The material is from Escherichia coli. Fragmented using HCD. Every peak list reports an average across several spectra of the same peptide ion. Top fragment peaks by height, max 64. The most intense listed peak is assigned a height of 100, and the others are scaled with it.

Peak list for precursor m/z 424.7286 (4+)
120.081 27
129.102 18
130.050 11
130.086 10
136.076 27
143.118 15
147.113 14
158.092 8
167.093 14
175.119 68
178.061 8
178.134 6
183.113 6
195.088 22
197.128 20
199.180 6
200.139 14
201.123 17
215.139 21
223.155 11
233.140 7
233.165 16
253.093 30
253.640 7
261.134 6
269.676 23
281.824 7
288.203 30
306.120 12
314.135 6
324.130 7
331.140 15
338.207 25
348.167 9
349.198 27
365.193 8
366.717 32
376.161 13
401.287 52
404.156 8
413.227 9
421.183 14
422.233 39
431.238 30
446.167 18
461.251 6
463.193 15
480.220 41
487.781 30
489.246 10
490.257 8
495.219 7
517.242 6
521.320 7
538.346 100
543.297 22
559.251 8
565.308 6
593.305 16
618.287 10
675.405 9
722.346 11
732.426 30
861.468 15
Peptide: NLHDIELEGHHLIR (confidence 0.99)
PTMs: none
Chemical formula: C74H118N24O22
Calculated mass: 1694.8853 Da
Share of listed intensity explained: 64%
Cleavages seen: 12 of 13
Protein's organism: Escherichia coli
Order taken from the database: N1-L2
Fragment matches: 175.119 is y1 | 288.203 is y2 | 401.287 is y3 | 538.346 is y4 | 269.676 is y4 2+ | 675.405 is y5 | 338.207 is y5 2+ | 732.426 is y6 | 366.717 is y6 2+ | 861.468 is y7 | 431.238 is y7 2+ | 487.781 is y8 2+ | 490.257 is y12 3+ | 365.193 is b3 | 480.220 is b4 | 593.305 is b5 | 722.346 is b6 | 158.092 is y1-NH3 | 521.320 is y4-NH3 | 422.233 is y7-H2O 2+ | 543.297 is y9-H2O 2+ | 348.167 is b3-NH3 | 463.193 is b4-NH3 | 200.139 is a2 | 565.308 is a5 | 167.093 is GH-CO internal | 195.088 is GH internal | 253.093 is HD internal | 306.120 is EGH-H2O internal | 324.130 is EGH internal | 495.219 is HDIE internal